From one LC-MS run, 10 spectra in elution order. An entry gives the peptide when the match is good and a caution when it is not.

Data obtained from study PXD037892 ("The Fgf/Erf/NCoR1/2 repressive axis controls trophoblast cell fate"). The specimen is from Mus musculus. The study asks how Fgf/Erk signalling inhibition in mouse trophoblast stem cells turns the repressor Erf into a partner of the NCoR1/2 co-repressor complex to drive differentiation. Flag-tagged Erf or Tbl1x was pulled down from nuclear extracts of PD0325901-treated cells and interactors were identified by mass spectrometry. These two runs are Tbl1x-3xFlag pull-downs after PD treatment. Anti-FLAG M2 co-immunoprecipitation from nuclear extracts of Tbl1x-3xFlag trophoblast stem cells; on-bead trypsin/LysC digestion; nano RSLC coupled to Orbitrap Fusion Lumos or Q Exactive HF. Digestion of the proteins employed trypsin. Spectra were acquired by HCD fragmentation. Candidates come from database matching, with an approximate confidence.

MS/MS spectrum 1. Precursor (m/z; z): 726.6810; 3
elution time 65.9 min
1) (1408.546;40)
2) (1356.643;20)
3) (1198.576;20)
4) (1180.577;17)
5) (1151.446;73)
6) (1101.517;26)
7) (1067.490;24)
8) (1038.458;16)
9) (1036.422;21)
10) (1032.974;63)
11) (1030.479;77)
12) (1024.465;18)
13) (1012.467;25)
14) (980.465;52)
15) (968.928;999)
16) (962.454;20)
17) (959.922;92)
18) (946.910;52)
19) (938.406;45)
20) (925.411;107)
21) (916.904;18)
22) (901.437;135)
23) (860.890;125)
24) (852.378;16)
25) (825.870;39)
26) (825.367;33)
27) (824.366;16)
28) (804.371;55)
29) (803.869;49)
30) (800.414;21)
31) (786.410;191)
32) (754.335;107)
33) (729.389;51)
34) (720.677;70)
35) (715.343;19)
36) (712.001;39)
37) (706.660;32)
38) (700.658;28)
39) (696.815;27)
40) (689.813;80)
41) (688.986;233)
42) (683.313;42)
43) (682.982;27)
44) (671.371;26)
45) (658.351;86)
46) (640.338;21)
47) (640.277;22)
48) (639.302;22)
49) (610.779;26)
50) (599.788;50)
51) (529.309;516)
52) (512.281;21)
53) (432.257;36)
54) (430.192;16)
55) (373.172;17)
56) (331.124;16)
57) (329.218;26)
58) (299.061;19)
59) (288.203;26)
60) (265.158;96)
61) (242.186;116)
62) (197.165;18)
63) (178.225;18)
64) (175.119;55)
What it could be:
1. IKSENVEGTPAEDGAEPGSLR and a sodium ion in place of a proton (+21.982 Da), position not fixed by the fragments: high
Organism: Mus musculus
Ions assigned: 175.119 = y(1), 242.186 = b(2), 265.158 = y(5)++, 288.203 = y(2), 329.218 = b(3), 331.124 = internal-SEN, 430.192 = internal-SENV, 432.257 = y(4), 512.281 = y(5)-NH3, 529.309 = y(5), 599.788 = y(12)++, 639.302 = b(12)++, 640.338 = y(6)-H2O, 658.351 = y(6), 671.371 = b(6), 688.986 = y(20)+++, 696.815 = b(13)++, 720.677 = parent-H2O+++, 729.389 = y(7), 754.335 = y(15)++, 786.410 = y(8), 803.869 = y(16)++, 804.371 = y(16)++ iso1, 825.367 = b(16)++, 825.870 = b(16)++ iso1, 852.378 = y(17)-NH3++, 860.890 = y(17)++, 901.437 = y(9), 916.904 = y(18)-NH3++, 925.411 = y(18)++, 959.922 = y(19)-H2O++, 962.454 = b(9)-H2O, 968.928 = y(19)++, 980.465 = b(9), 1012.467 = y(10)-H2O, 1024.465 = y(20)-NH3++, 1030.479 = y(10), 1032.974 = y(20)++, 1101.517 = y(11), 1198.576 = y(12), 1356.643 = y(14)

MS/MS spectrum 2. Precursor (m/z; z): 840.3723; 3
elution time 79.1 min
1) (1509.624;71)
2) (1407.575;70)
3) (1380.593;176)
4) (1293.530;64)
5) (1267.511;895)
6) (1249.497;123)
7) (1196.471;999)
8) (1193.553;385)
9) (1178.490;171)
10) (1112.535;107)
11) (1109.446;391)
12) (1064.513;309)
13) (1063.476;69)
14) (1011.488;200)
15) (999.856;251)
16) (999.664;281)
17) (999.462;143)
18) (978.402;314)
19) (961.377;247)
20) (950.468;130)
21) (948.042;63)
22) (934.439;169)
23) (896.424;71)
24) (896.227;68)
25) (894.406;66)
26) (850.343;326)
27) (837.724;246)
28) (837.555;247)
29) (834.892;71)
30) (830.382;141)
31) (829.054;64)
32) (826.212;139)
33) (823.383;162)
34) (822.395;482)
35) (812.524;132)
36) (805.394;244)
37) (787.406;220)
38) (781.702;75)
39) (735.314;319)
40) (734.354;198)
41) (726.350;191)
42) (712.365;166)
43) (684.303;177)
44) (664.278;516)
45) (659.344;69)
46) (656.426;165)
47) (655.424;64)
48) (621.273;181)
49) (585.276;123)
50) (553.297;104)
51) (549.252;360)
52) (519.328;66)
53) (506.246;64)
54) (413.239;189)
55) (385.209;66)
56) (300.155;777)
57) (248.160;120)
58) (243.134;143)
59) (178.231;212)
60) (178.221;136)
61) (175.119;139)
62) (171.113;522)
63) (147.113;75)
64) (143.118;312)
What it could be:
1. AN[+0.9840]GNARPETVTNDDEEALDEETK: high
Bond coverage: 12 of 22
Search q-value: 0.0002
Organism: Mus musculus
Ions assigned: 147.113 = y(1), 248.160 = y(2), 506.246 = y(4), 585.276 = b(6), 621.273 = y(5), 734.354 = y(6), 805.394 = y(7), 894.406 = b(9)-H2O, 934.439 = y(8), 1011.488 = b(10), 1063.476 = y(9), 1112.535 = b(11), 1293.530 = y(11), 1407.575 = y(12)

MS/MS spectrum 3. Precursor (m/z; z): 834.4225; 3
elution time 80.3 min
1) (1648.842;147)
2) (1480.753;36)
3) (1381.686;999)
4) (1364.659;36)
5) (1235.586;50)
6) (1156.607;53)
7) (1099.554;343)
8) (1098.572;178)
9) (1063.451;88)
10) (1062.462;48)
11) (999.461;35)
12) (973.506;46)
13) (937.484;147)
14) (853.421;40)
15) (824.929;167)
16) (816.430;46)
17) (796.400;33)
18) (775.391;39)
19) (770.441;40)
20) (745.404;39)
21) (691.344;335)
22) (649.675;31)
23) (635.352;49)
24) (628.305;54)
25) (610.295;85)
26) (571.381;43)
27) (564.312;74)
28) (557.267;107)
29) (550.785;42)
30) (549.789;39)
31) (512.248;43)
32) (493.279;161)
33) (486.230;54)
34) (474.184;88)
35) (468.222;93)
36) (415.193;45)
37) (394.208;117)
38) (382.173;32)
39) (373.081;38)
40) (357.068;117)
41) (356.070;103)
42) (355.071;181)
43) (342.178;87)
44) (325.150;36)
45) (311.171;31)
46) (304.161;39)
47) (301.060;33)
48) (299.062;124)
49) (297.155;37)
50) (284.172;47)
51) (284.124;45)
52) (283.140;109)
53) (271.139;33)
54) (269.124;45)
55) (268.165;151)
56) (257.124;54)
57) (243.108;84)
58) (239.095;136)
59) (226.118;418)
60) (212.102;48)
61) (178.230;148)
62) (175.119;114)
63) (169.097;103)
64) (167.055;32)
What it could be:
1. ASQQAAAPQPAVPGQ[+0.9840]PQQGSFVAHK: moderate
2. ASQQAAAPQPAVPGQPQ[+0.9840]QGSFVAHK: very low
3. ASQQAAAPQPAVPGQPQQ[+0.9840]GSFVAHK: very low
The site of the modification is ambiguous.
Organism: Mus musculus
Ions assigned, taking the likeliest candidate: 169.097 = internal-AP, 226.118 = internal-PQ, 257.124 = internal-QQ, 268.165 = internal-PAV, 269.124 = b(3)-H2O, 271.139 = internal-QAA, 284.124 = internal-PGQ[+0.9840], 284.172 = y(2), 297.155 = internal-APQ, 311.171 = internal-AAAP, 342.178 = internal-QAAA, 394.208 = internal-APQP, 415.193 = b(4), 468.222 = b(5)-H2O, 486.230 = b(5), 493.279 = internal-PQPAV, 549.789 = y(10)++, 557.267 = b(6), 610.295 = b(7)-H2O, 628.305 = b(7), 691.344 = y(13)++, 745.404 = y(7), 824.929 = y(16)++, 853.421 = b(9), 937.484 = y(18)++, 1098.572 = y(10), 1099.554 = y(22)-NH3++, 1364.659 = y(13)-NH3, 1381.686 = y(13), 1480.753 = y(14), 1648.842 = y(16)

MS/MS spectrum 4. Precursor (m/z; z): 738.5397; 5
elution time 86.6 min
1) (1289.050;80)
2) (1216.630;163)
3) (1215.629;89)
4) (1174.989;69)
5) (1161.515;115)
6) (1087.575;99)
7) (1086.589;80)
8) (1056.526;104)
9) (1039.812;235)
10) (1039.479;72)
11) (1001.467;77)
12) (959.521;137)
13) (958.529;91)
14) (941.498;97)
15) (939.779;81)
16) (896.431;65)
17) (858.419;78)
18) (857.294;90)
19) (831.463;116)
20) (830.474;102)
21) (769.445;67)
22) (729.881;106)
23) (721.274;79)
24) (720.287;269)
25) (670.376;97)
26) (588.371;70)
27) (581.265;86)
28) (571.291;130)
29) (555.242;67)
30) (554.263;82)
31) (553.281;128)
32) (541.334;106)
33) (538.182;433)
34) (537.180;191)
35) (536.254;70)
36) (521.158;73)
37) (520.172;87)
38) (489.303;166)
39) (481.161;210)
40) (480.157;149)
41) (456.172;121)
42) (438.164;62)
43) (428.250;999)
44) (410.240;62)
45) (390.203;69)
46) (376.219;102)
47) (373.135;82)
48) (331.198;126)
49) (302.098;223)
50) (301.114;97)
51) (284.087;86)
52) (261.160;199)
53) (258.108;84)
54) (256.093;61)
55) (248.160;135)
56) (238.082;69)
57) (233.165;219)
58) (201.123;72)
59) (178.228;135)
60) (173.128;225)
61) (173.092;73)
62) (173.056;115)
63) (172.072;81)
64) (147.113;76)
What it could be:
1. N[+0.9840]GEATVNGEENGAHAINNHSKPM[+15.9949]EIDGDVEIPPSK as its M+1 isotope: high
Bond coverage: 11 of 34
Organism: Mus musculus
Ions assigned: 147.113 = y(1), 173.056 = b(2), 258.108 = internal-GEA, 284.087 = b(3)-H2O, 301.114 = internal-NGE, 302.098 = b(3), 331.198 = y(3), 373.135 = b(4), 376.219 = y(7)-H2O++, 410.240 = y(4)-H2O, 428.250 = y(4), 456.172 = b(5)-H2O, 541.334 = y(5), 555.242 = b(6)-H2O, 670.376 = y(6), 769.445 = y(7), 941.498 = y(9), 1056.526 = y(10)

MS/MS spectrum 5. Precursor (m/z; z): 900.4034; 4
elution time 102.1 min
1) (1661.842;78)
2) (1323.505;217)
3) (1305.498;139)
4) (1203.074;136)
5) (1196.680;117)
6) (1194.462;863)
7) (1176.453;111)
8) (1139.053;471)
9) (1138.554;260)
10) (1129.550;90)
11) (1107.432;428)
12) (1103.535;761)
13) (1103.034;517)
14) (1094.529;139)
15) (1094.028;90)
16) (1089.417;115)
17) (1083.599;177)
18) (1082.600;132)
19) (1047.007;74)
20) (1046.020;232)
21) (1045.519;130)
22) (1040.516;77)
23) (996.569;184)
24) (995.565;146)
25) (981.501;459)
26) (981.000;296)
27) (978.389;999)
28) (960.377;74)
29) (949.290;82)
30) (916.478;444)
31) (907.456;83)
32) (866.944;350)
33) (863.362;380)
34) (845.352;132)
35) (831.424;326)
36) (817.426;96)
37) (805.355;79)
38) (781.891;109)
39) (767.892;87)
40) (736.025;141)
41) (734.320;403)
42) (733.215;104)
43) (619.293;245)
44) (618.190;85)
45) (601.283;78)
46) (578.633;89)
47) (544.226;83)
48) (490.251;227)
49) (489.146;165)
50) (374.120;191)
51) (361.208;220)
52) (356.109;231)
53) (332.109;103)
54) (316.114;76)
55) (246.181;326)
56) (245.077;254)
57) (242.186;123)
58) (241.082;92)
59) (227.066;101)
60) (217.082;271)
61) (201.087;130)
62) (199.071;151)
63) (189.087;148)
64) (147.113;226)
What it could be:
1. LKC[+47.9847]GSGPVHISGQHLVAVEEDAESEDEDEEDVK: moderate
Ions assigned: 147.113 = y(1), 189.087 = internal-ES-CO, 199.071 = internal-ES-H2O, 201.087 = internal-AE, 217.082 = internal-ES, 227.066 = internal-ED-H2O, 242.186 = b(2), 245.077 = internal-ED, 246.181 = y(2), 316.114 = internal-EDA, 332.109 = internal-SED, 356.109 = internal-EED-H2O, 361.208 = y(3), 374.120 = internal-EED, 489.146 = internal-EDED, 490.251 = y(4), 601.283 = y(5)-H2O, 619.293 = y(5), 734.320 = y(6), 781.891 = b(15)++, 831.424 = b(16)++, 845.352 = y(7)-H2O, 863.362 = y(7), 866.944 = b(17)++, 916.478 = b(18)++, 960.377 = y(8)-H2O, 978.389 = y(8), 981.000 = b(19)++, 981.501 = b(19)++ iso1, 1040.516 = b(10), 1045.519 = b(20)++, 1046.020 = b(20)++ iso1, 1089.417 = y(9)-H2O, 1094.028 = b(21)-H2O++, 1094.529 = b(21)-NH3++, 1103.034 = b(21)++, 1103.535 = b(21)++ iso1, 1107.432 = y(9), 1129.550 = b(22)-H2O++, 1138.554 = b(22)++, 1139.053 = b(22)++ iso1, 1176.453 = y(10)-H2O, 1194.462 = y(10), 1203.074 = b(23)++, 1305.498 = y(11)-H2O, 1323.505 = y(11), 1661.842 = b(16)

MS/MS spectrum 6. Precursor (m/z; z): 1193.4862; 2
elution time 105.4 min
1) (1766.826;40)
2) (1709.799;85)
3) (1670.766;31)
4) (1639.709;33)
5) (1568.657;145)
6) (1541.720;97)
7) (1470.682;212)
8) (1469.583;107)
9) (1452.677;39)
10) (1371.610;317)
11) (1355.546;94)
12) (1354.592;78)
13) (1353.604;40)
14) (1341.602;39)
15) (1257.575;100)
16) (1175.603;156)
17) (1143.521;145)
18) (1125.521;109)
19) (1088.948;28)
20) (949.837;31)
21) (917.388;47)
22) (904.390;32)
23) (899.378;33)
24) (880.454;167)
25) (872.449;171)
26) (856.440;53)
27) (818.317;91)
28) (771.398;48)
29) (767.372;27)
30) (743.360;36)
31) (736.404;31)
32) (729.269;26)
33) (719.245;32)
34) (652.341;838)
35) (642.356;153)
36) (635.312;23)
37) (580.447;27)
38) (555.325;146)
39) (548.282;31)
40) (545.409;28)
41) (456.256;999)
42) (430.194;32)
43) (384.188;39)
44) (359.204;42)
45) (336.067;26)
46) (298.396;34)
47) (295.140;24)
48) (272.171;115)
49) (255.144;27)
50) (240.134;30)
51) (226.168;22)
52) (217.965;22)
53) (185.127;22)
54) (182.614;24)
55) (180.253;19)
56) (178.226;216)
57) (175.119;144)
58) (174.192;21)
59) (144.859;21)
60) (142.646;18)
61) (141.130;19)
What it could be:
1. VGEC[+45.9877]SGPAAVNNSS[+79.9663]DTESVPSPR: low
2. VGEC[+45.9877]SGPAAVNNS[+79.9663]SDTESVPSPR: low
The site of the modification is ambiguous.
Organism: Mus musculus
Ions assigned, taking the likeliest candidate: 175.119 = y(1), 240.134 = internal-PAA, 255.144 = y(2)-NH3, 272.171 = y(2), 336.067 = internal-GEC[+45.9877], 359.204 = y(3), 456.256 = y(4), 555.325 = y(5), 642.356 = y(6), 729.269 = b(8)-H2O, 771.398 = y(7), 818.317 = b(9), 872.449 = y(8), 899.378 = b(10)-H2O, 904.390 = y(17)++, 917.388 = b(10), 1143.521 = y(11)-H3PO4, 1257.575 = y(12)-H3PO4, 1355.546 = y(12), 1371.610 = y(13)-H3PO4, 1469.583 = y(13), 1470.682 = y(14)-H3PO4, 1541.720 = y(15)-H3PO4, 1568.657 = y(14), 1639.709 = y(15), 1709.799 = y(17)-H3PO4, 1766.826 = y(18)-H3PO4

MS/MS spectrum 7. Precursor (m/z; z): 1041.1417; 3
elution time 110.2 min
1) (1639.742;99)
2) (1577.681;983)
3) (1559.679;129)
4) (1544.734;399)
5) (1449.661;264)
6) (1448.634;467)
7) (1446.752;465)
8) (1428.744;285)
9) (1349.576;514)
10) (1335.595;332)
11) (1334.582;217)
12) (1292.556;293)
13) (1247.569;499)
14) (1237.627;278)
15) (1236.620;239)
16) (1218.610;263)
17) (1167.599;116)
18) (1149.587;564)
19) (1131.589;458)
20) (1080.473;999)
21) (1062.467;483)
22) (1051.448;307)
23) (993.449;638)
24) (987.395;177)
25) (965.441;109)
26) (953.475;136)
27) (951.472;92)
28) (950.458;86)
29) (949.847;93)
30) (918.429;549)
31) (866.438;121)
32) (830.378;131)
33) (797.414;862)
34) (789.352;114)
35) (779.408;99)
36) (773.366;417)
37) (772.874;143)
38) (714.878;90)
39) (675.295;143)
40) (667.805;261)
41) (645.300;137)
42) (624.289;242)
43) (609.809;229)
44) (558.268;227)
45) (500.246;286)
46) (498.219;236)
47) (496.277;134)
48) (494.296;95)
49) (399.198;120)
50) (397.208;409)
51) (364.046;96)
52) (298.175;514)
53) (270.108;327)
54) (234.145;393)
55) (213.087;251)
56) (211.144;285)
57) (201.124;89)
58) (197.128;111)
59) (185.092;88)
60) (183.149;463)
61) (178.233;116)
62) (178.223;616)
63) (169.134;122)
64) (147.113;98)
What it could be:
1. SLGYHSGAGYSPDGVEPISPVSS[+79.9663]PSLTHDK: high
Bond coverage: 18 of 29
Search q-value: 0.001
Organism: Mus musculus
Ions assigned: 147.113 = y(1), 169.134 = internal-PV-CO, 183.149 = internal-PI-CO, 185.092 = internal-SP, 197.128 = internal-PV, 201.124 = b(2), 211.144 = internal-PI, 213.087 = internal-PD, 270.108 = internal-PDG, 298.175 = internal-PIS, 399.198 = y(3), 494.296 = internal-PISPV, 498.219 = internal-PDGVE, 500.246 = y(4), 558.268 = b(5), 624.289 = y(11)++, 645.300 = b(6), 667.805 = y(12)++, 675.295 = b(14)++, 772.874 = y(14)++, 773.366 = b(8), 779.408 = y(7)-H2O, 789.352 = b(16)++, 797.414 = y(7), 830.378 = b(9), 866.438 = y(8)-H3PO4, 953.475 = y(9)-H3PO4, 993.449 = b(10), 1051.448 = y(9), 1062.467 = b(11)-H2O, 1080.473 = b(11), 1149.587 = y(11)-H3PO4, 1236.620 = y(12)-H3PO4, 1237.627 = y(12)-H3PO4 iso1, 1247.569 = y(11), 1292.556 = b(13), 1349.576 = b(14), 1446.752 = y(14)-H3PO4, 1448.634 = b(15), 1544.734 = y(14), 1559.679 = b(16)-H2O, 1577.681 = b(16)

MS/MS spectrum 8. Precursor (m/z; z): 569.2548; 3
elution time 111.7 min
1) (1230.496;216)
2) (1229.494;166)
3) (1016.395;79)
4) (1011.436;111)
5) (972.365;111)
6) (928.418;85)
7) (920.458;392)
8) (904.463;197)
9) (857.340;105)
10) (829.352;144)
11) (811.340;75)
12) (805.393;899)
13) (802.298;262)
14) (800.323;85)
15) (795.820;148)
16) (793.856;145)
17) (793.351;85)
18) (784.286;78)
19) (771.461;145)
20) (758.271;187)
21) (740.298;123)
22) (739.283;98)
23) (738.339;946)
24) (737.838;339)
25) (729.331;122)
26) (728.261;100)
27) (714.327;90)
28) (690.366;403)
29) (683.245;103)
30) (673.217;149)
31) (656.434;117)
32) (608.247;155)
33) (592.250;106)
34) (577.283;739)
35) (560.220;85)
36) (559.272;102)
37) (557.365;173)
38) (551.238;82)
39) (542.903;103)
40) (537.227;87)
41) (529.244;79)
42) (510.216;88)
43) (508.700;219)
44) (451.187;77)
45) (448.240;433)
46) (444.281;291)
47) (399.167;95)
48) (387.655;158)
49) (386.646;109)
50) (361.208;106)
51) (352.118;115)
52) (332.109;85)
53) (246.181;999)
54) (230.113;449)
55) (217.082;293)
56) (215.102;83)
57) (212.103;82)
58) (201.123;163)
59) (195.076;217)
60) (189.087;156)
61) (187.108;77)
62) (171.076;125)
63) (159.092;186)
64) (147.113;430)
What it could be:
1. TQGSSMSVVDLESDVK, carrying an aluminium ion in place of three protons (+23.958 Da) at an undetermined site: high
Organism: Mus musculus
Ions assigned: 147.113 = y(1), 212.103 = b(2)-H2O, 230.113 = b(2), 246.181 = y(2), 332.109 = internal-ESD, 361.208 = y(3), 448.240 = y(4), 559.272 = y(5)-H2O, 577.283 = y(5), 690.366 = y(6), 793.856 = y(15)-H2O++, 811.340 = y(7)-H2O, 829.352 = y(7), 928.418 = y(8), 1016.395 = b(10)

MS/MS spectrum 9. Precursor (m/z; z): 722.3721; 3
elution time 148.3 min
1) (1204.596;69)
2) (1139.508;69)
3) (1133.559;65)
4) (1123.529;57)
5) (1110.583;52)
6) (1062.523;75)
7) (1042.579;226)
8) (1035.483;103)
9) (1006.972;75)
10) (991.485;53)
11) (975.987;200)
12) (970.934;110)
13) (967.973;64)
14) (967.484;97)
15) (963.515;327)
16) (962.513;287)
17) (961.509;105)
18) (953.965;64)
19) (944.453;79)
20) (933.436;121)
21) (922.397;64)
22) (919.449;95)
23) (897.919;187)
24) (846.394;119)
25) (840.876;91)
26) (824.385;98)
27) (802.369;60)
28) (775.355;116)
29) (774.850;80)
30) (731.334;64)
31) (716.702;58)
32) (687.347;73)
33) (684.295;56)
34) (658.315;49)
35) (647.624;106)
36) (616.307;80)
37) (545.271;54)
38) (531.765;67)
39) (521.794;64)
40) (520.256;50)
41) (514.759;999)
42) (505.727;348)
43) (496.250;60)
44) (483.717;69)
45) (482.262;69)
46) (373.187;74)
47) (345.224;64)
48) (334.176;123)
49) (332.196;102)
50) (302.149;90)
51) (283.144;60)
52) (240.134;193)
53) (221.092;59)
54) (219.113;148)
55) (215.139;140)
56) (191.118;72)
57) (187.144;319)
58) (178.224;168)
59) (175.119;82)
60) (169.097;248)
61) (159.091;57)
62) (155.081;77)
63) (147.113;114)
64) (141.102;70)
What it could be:
1. TILSNQTVDIPENVEITLK with a calcium ion in place of two protons (+37.947 Da) (unlocalised): low
Ions assigned: 147.113 = y(1), 187.144 = a(2), 215.139 = b(2), 521.794 = y(9)++, 716.702 = parent-NH3+++, 919.449 = y(16)++, 967.484 = y(17)-NH3++, 975.987 = y(17)++, 1042.579 = y(9), 1123.529 = b(10)

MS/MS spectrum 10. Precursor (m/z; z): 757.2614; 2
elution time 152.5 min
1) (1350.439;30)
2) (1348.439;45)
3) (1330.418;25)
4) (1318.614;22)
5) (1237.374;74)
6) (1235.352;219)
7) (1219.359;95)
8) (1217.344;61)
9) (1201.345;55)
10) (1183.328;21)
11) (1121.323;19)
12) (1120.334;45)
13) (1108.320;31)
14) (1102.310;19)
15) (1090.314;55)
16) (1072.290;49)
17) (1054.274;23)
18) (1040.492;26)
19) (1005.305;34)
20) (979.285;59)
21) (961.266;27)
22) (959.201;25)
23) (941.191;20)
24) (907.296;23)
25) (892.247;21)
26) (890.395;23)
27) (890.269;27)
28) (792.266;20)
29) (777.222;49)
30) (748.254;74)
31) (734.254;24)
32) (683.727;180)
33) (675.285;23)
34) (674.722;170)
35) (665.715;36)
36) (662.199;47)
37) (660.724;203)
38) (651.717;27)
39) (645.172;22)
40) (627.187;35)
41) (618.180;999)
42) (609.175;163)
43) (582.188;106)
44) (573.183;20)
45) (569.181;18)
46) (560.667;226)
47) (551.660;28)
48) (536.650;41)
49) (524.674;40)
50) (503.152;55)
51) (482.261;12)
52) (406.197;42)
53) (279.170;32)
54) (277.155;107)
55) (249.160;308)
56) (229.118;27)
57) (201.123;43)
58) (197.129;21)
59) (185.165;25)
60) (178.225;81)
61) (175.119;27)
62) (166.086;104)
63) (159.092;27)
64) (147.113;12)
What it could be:
1. YLEESDDDDDLF with a calcium ion in place of two protons (+37.947 Da) (unlocalised): high
Organism: Mus musculus
Ions assigned: 166.086 = y(1), 249.160 = a(2), 277.155 = b(2), 279.170 = y(2), 406.197 = b(3), 662.199 = y(5), 748.254 = parent-H2O++, 777.222 = y(6), 892.247 = y(7), 961.266 = y(8)-H2O, 979.285 = y(8), 1005.305 = b(8), 1090.314 = y(9)-H2O, 1102.310 = b(9)-H2O, 1108.320 = y(9), 1120.334 = b(9), 1217.344 = b(10)-H2O, 1219.359 = y(10)-H2O, 1235.352 = b(10), 1237.374 = y(10), 1330.418 = b(11)-H2O, 1348.439 = b(11)